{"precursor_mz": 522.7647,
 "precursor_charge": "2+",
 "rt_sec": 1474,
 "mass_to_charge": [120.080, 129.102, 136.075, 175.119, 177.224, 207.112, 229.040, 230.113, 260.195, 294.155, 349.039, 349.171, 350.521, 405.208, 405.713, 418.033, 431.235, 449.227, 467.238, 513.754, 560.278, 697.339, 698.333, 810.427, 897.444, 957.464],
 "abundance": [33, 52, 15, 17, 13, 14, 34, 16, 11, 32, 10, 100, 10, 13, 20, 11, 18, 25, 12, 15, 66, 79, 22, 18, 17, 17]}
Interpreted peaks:
120.080 → imm. F
175.119 → y1
207.112 → a2
349.171 → y5²⁺
405.713 → y6²⁺
431.235 → y3
449.227 → y7²⁺
467.238 → b4-H2O
513.754 → parent-H2O²⁺
560.278 → y4
697.339 → y5
810.427 → y6
897.444 → y7
Leading candidate: FSLHEQQR
Chance of being right: 0.99
Modified residues: none
Elemental formula: C45H69N15O14
Theoretical neutral mass: 1043.5148 Da
Mass error: +0.0 ppm
Intensity explained: 63%
Cleavages seen: 6 of 7
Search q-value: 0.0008
From protein: TBC1 domain family member 4 (TBC1D4, O60343)
Residues the ladder does not order: none

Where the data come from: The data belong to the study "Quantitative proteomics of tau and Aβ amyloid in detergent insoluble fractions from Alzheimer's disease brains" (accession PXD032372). Organism: Homo sapiens. Conditions of this sample: material: frontal cortex; clinical group: Alzheimer's disease. Peptides were produced with trypsin as the protease. MS2 spectra: HCD, acquired on Orbitrap Eclipse.